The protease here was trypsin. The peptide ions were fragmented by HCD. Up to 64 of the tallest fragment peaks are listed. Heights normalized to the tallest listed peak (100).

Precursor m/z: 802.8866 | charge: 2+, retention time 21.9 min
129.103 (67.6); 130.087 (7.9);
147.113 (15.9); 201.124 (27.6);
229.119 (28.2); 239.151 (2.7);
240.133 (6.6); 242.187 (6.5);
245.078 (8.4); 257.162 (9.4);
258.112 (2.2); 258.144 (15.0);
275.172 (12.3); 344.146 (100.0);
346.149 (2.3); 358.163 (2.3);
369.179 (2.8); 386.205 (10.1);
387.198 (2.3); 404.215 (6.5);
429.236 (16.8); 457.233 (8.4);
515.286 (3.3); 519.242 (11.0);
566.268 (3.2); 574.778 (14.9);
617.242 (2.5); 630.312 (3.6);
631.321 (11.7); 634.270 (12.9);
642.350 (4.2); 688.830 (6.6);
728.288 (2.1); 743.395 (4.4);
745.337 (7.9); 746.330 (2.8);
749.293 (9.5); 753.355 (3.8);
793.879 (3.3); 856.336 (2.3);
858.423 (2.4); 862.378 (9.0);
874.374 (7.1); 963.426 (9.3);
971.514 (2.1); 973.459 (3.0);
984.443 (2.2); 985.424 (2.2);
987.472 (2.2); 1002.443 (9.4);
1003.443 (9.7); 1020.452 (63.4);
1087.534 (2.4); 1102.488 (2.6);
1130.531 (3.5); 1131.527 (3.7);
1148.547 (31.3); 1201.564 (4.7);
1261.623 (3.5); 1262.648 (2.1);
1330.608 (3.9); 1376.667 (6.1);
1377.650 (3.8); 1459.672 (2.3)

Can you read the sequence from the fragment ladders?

Precursor: m/z 802.8866; charge: 2+; neutral mass: 1603.759 Da.

y series (read from the C-terminus; start 19.018, water plus a proton):
y1 147.113: +128.095 = K
y2 275.172: +128.059 = Q
y3 404.215: +129.043 = E
y4 519.242: +115.027 = D
y5 634.270: +115.028 = D
y6 749.293: +115.023 = D
y7 862.378: +113.085 = L/I
y8 963.426: +101.048 = T
y9 1020.452: +57.026 = G
y10 1148.547: +128.095 = K
y11 1261.623: +113.076 = L/I
y12 1376.667: +115.044 = D
The whole peptide (MH+) lies 228.10 above the last y ion, matching tentatively D + L/I, or E + V, or M + P, or N + N, order unknown

In the b series, reading runs from the N-terminus and begins at a proton (1.007):
b2 229.119: +228.112 = tentatively D + L/I, or E + V, or M + P, order unknown
b3 344.146: +115.027 = D
b4 457.233: +113.087 = L/I
b6 642.350: +185.117 = tentatively G + K, order unknown
b7 743.395: +101.045 = T
b9 971.514: +228.119 = tentatively D + L/I, or E + V, order unknown
b11 1201.564: +230.050 = maybe D + D
b12 1330.608: +129.044 = E
Delta (MH+ - H2O - last b): 256.15 = tentatively K + Q, order unknown

Together the steps give (228.112 Da)DLKGTLDDDEQK, with each open stretch written as its mass. L = Leu or Ile.

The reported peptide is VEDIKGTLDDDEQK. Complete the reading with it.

- VE: calculated 228.111, observed 228.112
Whole peptide: calculated 1603.758 Da, measured 1603.759.

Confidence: secure, 99%
Annotation: 344.146 = b3 | 129.103 = y1-H2O | 1020.452 = y9 | 1148.547 = y10 | 229.119 = b2 | 201.124 = a2 | 429.236 = a4 | 147.113 = y1 | 258.144 = y2-NH3 | 574.778 = y10^2+ | 634.270 = y5 | 275.172 = y2 | 631.321 = y11^2+ | 519.242 = y4 | 386.205 = y3-H2O | 1003.443 = y9-H2O isotope | 749.293 = y6 | 257.162 = y2-H2O | 1002.443 = y9-H2O | 963.426 = y8 | 862.378 = y7 | 457.233 = b4 | 245.078 = int ED | 130.087 = y1-NH3 | 688.830 = y12^2+ | 242.187 = int IK | 404.215 = y3 | 1376.667 = y12 | 1201.564 = b11 | 743.395 = b7 | 642.350 = b6 | 1330.608 = b12 | 753.355 = y13^2+ | 1131.527 = y10-NH3 | 1130.531 = y10-H2O | 1261.623 = y11 | 793.879 = precursor-H2O^2+ | 566.268 = y10-NH3^2+ | 617.242 = y5-NH3 | 358.163 = int EDI | 971.514 = b9